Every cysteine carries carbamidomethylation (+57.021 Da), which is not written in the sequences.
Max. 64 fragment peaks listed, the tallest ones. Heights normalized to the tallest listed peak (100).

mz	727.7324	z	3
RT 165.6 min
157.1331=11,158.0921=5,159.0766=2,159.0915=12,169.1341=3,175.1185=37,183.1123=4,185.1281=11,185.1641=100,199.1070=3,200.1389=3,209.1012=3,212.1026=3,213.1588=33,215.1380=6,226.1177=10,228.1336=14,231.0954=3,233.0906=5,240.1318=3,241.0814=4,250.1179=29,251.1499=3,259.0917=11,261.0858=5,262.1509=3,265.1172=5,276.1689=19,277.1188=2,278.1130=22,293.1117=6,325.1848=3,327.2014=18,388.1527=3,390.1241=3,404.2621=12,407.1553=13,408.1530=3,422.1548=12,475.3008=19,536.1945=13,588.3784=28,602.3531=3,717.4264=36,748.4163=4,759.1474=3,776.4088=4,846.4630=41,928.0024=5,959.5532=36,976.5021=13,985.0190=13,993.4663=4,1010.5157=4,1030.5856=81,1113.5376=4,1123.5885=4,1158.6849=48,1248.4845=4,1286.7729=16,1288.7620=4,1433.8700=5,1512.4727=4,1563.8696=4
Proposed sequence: VINYEEFKKALEELATKR [secure]
Molecular formula: C99H161N25O30
Intensity explained: 85%
Bonds covered: 13 of 17
Source protein: Tubulin polymerization-promoting protein family member 3 (TPPP3, Q9BW30)
Position in protein: 69-86
Taxon: Homo sapiens
Neutral mass: 2180.175 Da
Order not shown by the fragments: V1-I2, Y4-E6, T16-K17
Peaks accounted for:
185.16 a2
1030.59 y9
1158.68 y10
846.46 y7
175.12 y1
717.43 y6
959.55 y8
213.16 b2
250.12 internal NY-CO
588.38 y5
278.11 internal NY
475.30 y4
276.17 internal FK
327.20 b3
1286.77 y11
228.13 internal IN
536.19 internal NYEE
407.16 internal NYE
985.02 y16++
976.50 y16-NH3++
422.15 internal YEE
404.26 y3
259.09 internal EE
157.13 internal AL-CO
185.13 internal AL
293.11 internal YE
1433.87 y12
265.12 internal YE-CO
928.00 y15++
158.09 y1-NH3
241.08 internal EE-H2O
231.10 internal EE-CO
200.14 internal KA
277.12 internal EF

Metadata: Species: Homo sapiens. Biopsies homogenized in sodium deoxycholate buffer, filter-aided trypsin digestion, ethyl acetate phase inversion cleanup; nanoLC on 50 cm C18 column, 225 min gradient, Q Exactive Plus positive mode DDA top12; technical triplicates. Experimental condition: material: colon mucosa biopsy; clinical group: rheumatoid arthritis, gastrointestinal healthy; method: label-free LC-MS/MS, Q Exactive Plus, positive DDA. Digest: trypsin. For these spectra the fragmentation method was HCD.